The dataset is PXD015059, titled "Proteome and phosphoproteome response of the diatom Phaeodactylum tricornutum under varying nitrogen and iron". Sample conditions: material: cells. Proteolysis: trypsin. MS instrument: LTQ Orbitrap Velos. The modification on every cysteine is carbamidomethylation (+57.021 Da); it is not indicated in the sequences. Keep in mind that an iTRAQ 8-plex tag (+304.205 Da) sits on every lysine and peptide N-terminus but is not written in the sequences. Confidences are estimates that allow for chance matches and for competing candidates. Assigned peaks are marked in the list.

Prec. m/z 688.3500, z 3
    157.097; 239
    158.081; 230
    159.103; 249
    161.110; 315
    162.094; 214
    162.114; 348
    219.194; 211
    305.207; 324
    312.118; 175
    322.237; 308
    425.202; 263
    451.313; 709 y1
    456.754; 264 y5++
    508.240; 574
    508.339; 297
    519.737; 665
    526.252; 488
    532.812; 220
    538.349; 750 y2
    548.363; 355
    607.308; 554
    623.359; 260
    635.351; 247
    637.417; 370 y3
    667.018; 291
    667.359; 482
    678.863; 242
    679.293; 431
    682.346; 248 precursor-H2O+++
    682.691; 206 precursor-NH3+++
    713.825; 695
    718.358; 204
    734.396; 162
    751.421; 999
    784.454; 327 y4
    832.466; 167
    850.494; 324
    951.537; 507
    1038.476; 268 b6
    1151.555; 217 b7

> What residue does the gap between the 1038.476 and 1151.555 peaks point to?
Spacing 113.079 -> leucine or isoleucine (L/I), residue mass 113.084.

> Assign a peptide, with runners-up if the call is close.
EVDDQM(ox)LQM(ox)VSK, very likely, 90%

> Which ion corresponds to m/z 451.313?
The peak at m/z 451.313 is y1: the last residue (K), charge 1+.

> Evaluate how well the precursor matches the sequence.
The computed m/z is 688.3585; the error is therefore -12.3 ppm.